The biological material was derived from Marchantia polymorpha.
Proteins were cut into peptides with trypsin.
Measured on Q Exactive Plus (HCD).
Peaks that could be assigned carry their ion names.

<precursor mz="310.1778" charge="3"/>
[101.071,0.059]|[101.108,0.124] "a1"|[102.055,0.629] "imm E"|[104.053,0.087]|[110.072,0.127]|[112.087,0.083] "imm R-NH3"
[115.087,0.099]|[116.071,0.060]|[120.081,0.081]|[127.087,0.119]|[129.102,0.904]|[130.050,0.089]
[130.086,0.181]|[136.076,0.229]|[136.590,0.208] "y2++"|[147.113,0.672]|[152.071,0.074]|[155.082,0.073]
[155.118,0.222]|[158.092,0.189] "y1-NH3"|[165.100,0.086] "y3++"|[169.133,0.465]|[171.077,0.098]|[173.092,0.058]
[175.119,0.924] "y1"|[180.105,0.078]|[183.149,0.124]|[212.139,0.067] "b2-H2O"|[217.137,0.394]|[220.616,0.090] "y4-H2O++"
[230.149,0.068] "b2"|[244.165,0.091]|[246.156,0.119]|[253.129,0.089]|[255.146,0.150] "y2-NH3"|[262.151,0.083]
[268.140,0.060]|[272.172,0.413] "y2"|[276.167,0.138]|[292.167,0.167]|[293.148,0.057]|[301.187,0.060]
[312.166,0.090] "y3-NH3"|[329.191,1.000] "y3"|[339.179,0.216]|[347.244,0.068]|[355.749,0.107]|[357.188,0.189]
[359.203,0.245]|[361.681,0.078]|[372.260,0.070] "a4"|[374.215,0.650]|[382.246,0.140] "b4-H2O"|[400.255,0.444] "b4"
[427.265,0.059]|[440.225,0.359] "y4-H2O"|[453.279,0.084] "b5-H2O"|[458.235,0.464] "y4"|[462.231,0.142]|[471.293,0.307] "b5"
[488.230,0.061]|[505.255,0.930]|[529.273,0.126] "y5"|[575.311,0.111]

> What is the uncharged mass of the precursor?
Take the m/z, subtract 1.00728, multiply what remains by 3, and you get 927.512 Da.

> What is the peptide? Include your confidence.
1. KTVAAEGPR 99%

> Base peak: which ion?
Peak at m/z 329.191, assigned y3: the last 3 residues (GPR), charge 1+.